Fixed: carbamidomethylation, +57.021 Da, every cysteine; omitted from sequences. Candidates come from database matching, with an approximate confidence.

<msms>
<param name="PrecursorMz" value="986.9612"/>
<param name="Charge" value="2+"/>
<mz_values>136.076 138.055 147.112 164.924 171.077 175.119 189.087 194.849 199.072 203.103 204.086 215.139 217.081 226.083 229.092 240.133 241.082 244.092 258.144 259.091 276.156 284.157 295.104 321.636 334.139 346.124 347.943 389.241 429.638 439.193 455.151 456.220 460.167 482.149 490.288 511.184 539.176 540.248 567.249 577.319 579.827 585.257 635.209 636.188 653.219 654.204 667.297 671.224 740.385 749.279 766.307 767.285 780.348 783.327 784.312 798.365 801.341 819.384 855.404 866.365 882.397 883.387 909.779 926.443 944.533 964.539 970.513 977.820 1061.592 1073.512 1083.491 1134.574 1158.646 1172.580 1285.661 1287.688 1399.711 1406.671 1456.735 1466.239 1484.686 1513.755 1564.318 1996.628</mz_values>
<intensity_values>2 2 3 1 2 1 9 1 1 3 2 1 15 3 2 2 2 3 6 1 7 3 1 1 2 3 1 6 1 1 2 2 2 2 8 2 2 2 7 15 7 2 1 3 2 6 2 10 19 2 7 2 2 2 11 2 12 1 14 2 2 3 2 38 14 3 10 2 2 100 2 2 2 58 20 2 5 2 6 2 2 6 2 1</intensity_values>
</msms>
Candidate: SEENGGNLVFADYSTLEK
Confidence: firm
Mods: none | Molecular formula: C85H129N21O33 | Explained intensity: 75% | Cleavages seen: 16 of 17 | Source protein: Tyrosine--tRNA ligase (NEMVEDRAFT_v1g217910, A7SV20) | Organism: Nematostella vectensis | Order taken from the database: S1-E2
Peak assignments:
| m/z | ion |
|---|---|
| 136.076 | imm(Y) |
| 147.112 | y1 |
| 189.087 | a2 |
| 199.072 | b2-H2O |
| 215.139 | TL internal |
| 217.081 | b2 |
| 226.083 | EN-H2O internal |
| 229.092 | NGG internal |
| 241.082 | EE-H2O internal |
| 244.092 | EN internal |
| 258.144 | y2-H2O |
| 259.091 | EE internal |
| 276.156 | y2 |
| 334.139 | FAD internal |
| 346.124 | b3 |
| 389.241 | y3 |
| 460.167 | b4 |
| 490.288 | y4 |
| 577.319 | y5 |
| 671.224 | b7-NH3 |
| 740.385 | y6 |
| 783.327 | b8-H2O |
| 784.312 | b8-NH3 |
| 801.341 | b8 |
| 855.404 | y7 |
| 882.397 | b9-H2O |
| 883.387 | b9-NH3 |
| 926.443 | y8 |
| 1073.512 | y9 |
| 1172.580 | y10 |
| 1285.661 | y11 |
| 1399.711 | y12 |
| 1456.735 | y13 |
| 1513.755 | y14 |

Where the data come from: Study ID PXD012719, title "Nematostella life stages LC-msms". Sample origin: Nematostella vectensis. Cleavage enzyme: trypsin. Mass spectrometer: Q Exactive. The software merged each recognised isotope cluster into one peak at charge 1.